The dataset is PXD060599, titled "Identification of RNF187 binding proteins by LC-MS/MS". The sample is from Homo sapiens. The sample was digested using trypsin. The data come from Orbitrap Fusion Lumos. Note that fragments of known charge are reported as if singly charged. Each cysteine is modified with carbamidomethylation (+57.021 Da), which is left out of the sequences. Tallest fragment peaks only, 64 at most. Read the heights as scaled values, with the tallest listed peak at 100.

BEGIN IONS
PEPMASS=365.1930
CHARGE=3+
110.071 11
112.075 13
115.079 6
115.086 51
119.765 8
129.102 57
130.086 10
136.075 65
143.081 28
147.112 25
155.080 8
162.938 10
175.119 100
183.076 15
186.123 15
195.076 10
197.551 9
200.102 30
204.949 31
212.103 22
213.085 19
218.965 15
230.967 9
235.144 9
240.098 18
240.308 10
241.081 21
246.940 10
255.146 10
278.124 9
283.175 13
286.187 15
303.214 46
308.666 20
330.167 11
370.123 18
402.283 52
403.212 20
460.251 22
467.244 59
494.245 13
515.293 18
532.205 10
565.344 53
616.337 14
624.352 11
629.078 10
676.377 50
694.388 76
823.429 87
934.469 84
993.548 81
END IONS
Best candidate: AAQEEYVKR (confidence 99%)
Modifications: none
Matched intensity: 58%
Source protein: Fructose-bisphosphate aldolase A (ALDOA, P04075)
Protein positions: 323-331
Taxon: Homo sapiens
Neutral mass: 1092.557 Da
Labelled peaks: 175.119 [y1], 303.214 [y2], 402.283 [y3], 565.344 [y4], 283.175 [y4++], 694.388 [y5], 823.429 [y6], 143.081 [b2], 286.187 [y2-NH3], 676.377 [y5-H2O], 403.212 [y6-H2O++], 934.469 [y7-NH3], 467.244 [y7-H2O++], 115.086 [a2], 200.102 [int. AQ], 136.075 [imm(Y)]